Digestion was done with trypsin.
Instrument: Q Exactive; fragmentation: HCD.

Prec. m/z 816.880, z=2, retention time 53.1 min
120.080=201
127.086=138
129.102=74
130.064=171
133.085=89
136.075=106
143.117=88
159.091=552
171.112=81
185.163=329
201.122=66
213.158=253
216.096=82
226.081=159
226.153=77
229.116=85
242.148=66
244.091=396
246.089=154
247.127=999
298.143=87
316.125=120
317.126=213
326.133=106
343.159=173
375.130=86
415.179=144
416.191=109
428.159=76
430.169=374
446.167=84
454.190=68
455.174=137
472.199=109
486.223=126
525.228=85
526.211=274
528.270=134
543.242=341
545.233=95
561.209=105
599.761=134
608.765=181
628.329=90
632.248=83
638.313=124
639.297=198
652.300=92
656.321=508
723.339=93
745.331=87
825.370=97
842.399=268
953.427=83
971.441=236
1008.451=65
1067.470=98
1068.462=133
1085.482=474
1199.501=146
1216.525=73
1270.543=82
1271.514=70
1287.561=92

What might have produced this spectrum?
QDVEALWENMAVID
ID confidence: secure, 99%

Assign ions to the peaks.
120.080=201 ?
127.086=138 ?
129.102=74 ?
130.064=171 ?
133.085=89 ?
136.075=106 ?
143.117=88 internal AV-28
159.091=552 imm. W
171.112=81 internal AV
185.163=329 internal VI-28
201.122=66 ?
213.158=253 internal VI
216.096=82 a(2)
226.081=159 b(2)-18
226.153=77 ?
229.116=85 y(2)-18
242.148=66 ?
244.091=396 b(2)
246.089=154 internal NM
247.127=999 y(2)
298.143=87 ?
316.125=120 internal WE
317.126=213 internal NMA
326.133=106 b(3)-17
343.159=173 b(3)
375.130=86 internal ENM
415.179=144 internal DVEA
416.191=109 internal NMAV
428.159=76 ?
430.169=374 internal WEN
446.167=84 internal ENMA
454.190=68 b(4)-18
455.174=137 b(4)-17
472.199=109 b(4)
486.223=126 ?
525.228=85 b(5)-18
526.211=274 b(5)-17
528.270=134 ?
543.242=341 b(5)
545.233=95 ?
561.209=105 internal WENM
599.761=134 ?
608.765=181 ?
628.329=90 a(6)
632.248=83 ?
638.313=124 b(6)-18
639.297=198 b(6)-17
652.300=92 ?
656.321=508 b(6)
723.339=93 ?
745.331=87 ?
825.370=97 b(7)-17
842.399=268 b(7)
953.427=83 b(8)-18
971.441=236 b(8)
1008.451=65 ?
1067.470=98 b(9)-18
1068.462=133 b(9)-17
1085.482=474 b(9)
1199.501=146 b(10)-17
1216.525=73 b(10)
1270.543=82 b(11)-17
1271.514=70 ?
1287.561=92 b(11)